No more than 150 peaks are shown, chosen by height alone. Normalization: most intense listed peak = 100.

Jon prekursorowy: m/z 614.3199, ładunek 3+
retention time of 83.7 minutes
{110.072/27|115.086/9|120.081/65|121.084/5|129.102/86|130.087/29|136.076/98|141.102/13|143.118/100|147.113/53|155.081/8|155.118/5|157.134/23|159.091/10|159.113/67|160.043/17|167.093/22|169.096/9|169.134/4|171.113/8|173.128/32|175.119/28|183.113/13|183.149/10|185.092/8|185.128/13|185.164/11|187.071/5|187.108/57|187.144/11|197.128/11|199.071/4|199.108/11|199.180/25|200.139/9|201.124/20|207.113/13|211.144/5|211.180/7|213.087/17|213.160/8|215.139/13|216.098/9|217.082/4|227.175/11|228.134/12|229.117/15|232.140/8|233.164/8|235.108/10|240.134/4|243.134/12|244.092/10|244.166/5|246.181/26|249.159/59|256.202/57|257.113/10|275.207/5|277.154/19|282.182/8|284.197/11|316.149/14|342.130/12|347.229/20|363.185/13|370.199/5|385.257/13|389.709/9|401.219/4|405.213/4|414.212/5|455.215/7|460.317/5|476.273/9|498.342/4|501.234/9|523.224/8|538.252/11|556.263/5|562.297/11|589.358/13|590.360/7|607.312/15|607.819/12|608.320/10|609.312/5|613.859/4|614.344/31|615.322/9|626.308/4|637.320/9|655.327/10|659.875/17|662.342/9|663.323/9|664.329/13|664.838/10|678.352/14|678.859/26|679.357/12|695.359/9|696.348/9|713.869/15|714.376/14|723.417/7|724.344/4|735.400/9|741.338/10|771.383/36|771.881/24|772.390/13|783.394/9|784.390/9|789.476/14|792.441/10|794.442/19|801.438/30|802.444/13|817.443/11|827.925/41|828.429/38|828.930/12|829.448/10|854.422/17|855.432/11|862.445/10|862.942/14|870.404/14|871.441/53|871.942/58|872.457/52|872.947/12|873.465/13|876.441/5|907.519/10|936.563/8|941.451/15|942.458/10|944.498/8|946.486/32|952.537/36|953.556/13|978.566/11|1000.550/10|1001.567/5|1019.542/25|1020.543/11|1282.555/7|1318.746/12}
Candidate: VSLDVNH(cam)FAPDELTVK - 90%
Molecular formula: C82H129N21O27; Theoretical neutral mass: 1839.9367 Da; Precursor error: +0.6 ppm; From protein: Heat shock protein beta-1 (HSPB1, P04792); Location: 97-112; Neutral mass: 1839.938 Da
Peak labels: 129.102 [y1-H2O], 159.113 [a2], 120.081 [Imm-F], 871.942 [y15^2 13C], 187.108 [b2], 871.441 [y15^2], 147.113 [y1], 827.925 [y14^2], 828.429 [y14^2 13C], 771.383 [y13^2], 801.438 [y7], 130.087 [y1-NH3], 110.072 [Imm-H], 246.181 [y2], 1019.542 [y9], 771.881 [y13^2 13C], 347.229 [y3], 607.312 [y10^2], 713.869 [y12^2], 714.376 [y12^2 13C], 316.149 [int(SLD)], 664.329 [y11^2], 589.358 [y5], 802.444 [y7 13C], 772.390 [y13^2 13C2], 828.930 [y14^2 13C2], 342.130 [int(PDE)], 1020.543 [y9 13C], 655.327 [y11-H2O^2], 169.096 [b2-H2O], 282.182 [b3-H2O], 523.224 [int(DVNH(cam))], 455.215 [int(PDEL)], 590.360 [y5 13C], 121.084 [Imm-F 13C], 460.317 [y4], 556.263 [int(PDELT)], 401.219 [y7^2]

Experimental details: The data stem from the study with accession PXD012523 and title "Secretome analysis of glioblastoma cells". Sample: Homo sapiens. Conditions of this sample: strain: LN308 glioblastoma cell line; material: conditioned medium (secretome); medium: serum-free DMEM; extract: ethanol-precipitated proteins, tryptic digest. Digest: trypsin. Fragment spectra were generated by HCD and measured on Q Exactive.